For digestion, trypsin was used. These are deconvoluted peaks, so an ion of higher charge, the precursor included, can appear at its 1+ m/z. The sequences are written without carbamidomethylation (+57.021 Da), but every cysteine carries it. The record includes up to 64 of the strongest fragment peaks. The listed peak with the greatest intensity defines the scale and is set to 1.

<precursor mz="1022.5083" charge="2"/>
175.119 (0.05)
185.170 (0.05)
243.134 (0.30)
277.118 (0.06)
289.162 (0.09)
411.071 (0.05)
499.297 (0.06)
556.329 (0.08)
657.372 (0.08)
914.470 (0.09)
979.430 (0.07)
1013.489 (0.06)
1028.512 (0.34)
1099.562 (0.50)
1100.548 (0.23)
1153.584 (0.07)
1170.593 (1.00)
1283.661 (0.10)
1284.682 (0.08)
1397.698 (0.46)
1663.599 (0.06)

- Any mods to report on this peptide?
  No, none.

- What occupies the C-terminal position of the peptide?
  Arginine, R.

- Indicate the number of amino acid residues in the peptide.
  Its length is 18 residues.

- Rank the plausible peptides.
  IEFEQNLAANEQTGPINR
Probability correct: 99%

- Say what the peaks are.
  175.119 y1 | 243.134 b2 | 277.118 int EF | 289.162 y2 | 499.297 y4 | 556.329 y5 | 657.372 y6 | 914.470 y8 | 1013.489 p-H2O++ | 1028.512 y9 | 1099.562 y10 | 1170.593 y11 | 1283.661 y12 | 1397.698 y13